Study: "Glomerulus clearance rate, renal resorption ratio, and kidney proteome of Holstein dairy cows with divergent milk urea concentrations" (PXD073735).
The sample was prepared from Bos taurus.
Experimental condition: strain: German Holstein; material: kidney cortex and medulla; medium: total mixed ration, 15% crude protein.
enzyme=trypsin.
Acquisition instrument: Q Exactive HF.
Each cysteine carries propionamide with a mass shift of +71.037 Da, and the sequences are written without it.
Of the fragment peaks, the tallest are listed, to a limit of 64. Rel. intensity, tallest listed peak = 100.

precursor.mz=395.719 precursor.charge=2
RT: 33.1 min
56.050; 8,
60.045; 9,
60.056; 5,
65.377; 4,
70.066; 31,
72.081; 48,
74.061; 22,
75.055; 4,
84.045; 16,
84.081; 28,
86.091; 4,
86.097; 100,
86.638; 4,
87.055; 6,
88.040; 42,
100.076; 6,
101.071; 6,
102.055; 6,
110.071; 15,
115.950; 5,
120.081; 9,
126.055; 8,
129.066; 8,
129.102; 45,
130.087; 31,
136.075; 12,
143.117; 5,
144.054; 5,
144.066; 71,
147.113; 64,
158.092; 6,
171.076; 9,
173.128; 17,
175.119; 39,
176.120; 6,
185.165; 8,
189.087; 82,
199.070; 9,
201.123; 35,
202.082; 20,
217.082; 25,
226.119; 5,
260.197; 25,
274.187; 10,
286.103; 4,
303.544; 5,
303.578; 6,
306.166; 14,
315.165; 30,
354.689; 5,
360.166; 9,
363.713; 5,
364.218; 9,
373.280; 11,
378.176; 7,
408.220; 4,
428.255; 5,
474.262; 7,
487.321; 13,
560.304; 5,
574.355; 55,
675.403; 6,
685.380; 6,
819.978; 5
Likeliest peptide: DTSNLLK [0.98]
Modified residues: none
Chemical formula: C33H59N9O13
Calculated mass: 789.4232 Da
Backbone bonds with an ion: 6 of 6
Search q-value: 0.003
Neutral mass: 789.423 Da
Stretches of unproven order: none
Fragment annotation: 60.05 (immonium S) | 74.06 (immonium T) | 84.08 (immonium K-NH3) | 86.10 (immonium L/I) | 87.06 (immonium N) | 88.04 (a1) | 129.10 (y1-H2O) | 130.09 (y1-NH3) | 147.11 (y1) | 189.09 (a2) | 199.07 (b2-H2O) | 202.08 (int(SN)) | 217.08 (b2) | 260.20 (y2) | 286.10 (b3-H2O) | 315.17 (int(SNL)) | 373.28 (y3) | 487.32 (y4) | 574.36 (y5) | 675.40 (y6)